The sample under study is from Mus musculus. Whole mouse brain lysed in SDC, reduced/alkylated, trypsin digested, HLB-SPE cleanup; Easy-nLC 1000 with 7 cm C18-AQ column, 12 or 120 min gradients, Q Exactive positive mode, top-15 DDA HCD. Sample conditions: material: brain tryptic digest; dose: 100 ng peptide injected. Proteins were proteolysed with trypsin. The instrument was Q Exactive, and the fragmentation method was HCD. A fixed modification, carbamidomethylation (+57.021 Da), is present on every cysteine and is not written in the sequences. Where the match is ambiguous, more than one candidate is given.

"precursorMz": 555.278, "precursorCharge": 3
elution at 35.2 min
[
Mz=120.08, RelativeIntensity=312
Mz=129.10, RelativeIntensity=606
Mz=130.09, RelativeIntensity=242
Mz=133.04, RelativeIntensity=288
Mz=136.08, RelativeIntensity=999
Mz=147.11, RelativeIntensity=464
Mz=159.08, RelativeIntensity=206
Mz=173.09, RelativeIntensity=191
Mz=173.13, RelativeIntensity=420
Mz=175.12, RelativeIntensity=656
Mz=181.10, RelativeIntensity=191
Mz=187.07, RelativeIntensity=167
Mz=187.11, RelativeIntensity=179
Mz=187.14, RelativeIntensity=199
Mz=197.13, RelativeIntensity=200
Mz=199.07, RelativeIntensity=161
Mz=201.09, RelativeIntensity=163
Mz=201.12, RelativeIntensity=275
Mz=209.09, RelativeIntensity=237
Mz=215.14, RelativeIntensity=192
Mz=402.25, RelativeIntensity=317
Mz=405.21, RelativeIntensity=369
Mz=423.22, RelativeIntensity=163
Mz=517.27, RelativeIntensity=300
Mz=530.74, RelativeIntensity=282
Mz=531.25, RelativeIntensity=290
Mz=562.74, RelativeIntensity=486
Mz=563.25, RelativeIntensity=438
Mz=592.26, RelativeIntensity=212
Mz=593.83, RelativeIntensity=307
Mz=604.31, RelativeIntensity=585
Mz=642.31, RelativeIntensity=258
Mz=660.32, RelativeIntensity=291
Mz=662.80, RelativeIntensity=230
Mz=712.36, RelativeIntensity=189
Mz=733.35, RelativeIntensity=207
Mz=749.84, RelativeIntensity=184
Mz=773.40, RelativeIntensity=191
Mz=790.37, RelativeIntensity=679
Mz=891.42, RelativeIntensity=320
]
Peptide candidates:
- KIDESSLTGESDQVR [99%]
Modified residues: none; Molecular formula: C67H114N20O29; Theoretical neutral mass: 1662.8061 Da; Backbone bonds with an ion: 8 of 14; From protein: Plasma membrane calcium-transporting ATPase 2 (Atp2b2, Q9R0K7); Observed mass: 1662.812 Da; Termini: one end was not made by the enzyme; Residues the ladder does not order: K1-S6, Q13-V14
Fragment annotation: {"y1": 175.12, "y3": 402.25, "y4": 517.27, "y5": 604.31, "b6-H2O": 642.31, "b6": 660.32, "y6": 733.35, "b7": 773.40, "y7": 790.37, "y8": 891.42}